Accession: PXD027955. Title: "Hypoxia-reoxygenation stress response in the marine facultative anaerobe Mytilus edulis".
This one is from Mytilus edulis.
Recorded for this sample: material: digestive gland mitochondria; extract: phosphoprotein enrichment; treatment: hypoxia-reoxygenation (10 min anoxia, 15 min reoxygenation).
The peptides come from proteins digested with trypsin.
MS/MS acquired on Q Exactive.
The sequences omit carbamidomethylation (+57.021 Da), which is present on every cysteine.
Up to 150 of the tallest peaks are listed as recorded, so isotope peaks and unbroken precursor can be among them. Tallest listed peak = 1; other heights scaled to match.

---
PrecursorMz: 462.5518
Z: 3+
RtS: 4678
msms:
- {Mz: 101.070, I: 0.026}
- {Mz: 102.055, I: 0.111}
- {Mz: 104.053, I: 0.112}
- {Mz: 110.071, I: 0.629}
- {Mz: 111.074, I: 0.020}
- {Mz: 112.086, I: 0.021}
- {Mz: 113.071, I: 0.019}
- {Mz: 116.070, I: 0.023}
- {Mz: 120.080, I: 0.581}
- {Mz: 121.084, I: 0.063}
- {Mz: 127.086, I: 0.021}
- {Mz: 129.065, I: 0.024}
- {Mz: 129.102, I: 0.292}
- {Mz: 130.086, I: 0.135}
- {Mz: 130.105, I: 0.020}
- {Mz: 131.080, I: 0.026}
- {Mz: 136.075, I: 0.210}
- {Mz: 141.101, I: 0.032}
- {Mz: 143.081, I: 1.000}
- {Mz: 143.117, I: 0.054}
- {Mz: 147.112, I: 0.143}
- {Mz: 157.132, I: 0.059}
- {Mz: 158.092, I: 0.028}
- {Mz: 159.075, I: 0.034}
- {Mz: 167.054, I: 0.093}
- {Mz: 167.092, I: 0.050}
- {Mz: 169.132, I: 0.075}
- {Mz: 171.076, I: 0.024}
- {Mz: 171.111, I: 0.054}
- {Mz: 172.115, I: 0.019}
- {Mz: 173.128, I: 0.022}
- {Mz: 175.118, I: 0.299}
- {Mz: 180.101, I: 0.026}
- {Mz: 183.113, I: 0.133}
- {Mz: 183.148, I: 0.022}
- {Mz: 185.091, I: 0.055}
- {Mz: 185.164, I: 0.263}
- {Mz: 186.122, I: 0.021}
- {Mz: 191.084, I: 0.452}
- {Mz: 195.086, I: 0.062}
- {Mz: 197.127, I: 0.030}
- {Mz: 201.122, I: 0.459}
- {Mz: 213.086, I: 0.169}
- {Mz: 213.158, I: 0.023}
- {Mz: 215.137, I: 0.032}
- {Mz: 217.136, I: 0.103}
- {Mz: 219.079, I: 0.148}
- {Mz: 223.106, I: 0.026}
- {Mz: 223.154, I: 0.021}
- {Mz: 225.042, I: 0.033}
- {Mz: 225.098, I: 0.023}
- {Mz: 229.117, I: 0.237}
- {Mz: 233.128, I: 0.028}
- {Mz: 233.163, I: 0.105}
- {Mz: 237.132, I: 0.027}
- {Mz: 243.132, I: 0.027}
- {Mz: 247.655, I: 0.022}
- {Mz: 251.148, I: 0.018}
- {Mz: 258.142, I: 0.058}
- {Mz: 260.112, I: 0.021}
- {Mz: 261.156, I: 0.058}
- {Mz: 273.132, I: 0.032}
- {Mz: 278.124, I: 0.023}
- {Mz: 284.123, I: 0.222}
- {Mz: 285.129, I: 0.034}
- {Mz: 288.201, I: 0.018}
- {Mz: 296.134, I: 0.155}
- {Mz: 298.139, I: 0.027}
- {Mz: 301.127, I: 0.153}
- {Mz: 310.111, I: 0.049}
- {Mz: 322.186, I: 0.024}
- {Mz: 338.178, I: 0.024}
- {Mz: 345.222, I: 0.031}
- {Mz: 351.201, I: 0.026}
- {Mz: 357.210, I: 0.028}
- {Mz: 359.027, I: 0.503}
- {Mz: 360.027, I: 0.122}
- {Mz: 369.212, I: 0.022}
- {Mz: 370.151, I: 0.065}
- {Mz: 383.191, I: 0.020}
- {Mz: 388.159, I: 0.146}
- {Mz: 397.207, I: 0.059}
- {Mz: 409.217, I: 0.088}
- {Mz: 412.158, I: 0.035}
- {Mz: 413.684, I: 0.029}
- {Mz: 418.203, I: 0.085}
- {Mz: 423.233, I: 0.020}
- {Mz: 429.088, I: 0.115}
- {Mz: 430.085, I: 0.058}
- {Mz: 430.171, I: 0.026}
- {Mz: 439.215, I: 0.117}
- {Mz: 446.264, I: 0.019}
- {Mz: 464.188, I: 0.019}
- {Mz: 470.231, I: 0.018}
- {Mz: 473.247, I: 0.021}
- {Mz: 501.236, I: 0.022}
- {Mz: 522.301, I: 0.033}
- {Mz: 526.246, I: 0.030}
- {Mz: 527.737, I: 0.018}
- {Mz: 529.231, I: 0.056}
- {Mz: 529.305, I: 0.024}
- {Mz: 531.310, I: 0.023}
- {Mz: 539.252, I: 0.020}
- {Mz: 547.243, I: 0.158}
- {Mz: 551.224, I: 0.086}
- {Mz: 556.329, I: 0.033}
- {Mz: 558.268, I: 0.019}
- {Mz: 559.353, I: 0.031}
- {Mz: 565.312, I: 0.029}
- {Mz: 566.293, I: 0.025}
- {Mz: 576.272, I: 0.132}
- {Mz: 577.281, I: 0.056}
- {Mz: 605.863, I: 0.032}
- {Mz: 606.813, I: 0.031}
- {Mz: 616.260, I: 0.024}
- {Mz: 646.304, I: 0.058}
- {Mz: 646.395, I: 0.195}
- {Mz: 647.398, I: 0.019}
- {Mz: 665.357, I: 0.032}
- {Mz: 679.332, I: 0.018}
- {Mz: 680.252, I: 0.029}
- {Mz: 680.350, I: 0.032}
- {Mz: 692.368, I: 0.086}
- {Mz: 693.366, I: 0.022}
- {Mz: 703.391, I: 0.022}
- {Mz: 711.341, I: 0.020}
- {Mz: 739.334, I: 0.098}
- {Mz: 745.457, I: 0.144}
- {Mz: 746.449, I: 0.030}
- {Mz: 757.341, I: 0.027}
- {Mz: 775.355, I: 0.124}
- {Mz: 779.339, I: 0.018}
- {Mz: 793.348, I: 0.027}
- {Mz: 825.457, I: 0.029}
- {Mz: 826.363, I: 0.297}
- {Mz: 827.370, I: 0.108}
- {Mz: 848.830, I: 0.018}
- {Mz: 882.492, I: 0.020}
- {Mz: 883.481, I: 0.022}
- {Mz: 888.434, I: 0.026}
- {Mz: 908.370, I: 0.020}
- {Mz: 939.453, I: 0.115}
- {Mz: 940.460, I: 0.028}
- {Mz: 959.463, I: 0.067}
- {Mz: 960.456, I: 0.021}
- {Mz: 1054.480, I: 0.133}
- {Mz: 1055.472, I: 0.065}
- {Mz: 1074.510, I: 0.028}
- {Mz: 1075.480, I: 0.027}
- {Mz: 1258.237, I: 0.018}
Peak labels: 102.055 E immonium, 104.053 M immonium, 110.071 H immonium, 111.074 H immonium iso1, 129.102 y1-H2O, 130.086 y1-NH3, 130.105 y1-H2O iso1, 136.075 Y immonium, 147.112 y1, 191.084 a2, 219.079 b2, 258.142 y2-H2O, 370.151 internal SYH-H2O, 388.159 internal SYH, 412.158 internal HYE-H2O, 413.684 y6++, 430.171 internal HYE, 439.215 y3, 464.188 internal YHY, 470.231 y7++, 527.737 y8++, 551.224 internal SYHY, 558.268 y4-H2O, 576.272 y4, 577.281 y4 iso1, 739.334 y5, 826.363 y6, 827.370 y6 iso1, 939.453 y7, 940.460 y7 iso1, 1054.480 y8
Peptide: SMLDISYHYEK
Certainty: very high
Mods: none | Elemental formula: C62H92N14O20S | Calculated monoisotopic mass: 1384.6333 Da | Mass error: +0.2 ppm | Intensity explained: 31% | Backbone bonds with an ion: 8 of 10 | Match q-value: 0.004 | Protein match: THD domain-containing protein (MEDL_58070, A0A8S3UIX5) | Location: 128-138 | Organism: Mytilus edulis | Measured neutral mass: 1384.634 Da | Specificity: one end was not made by the enzyme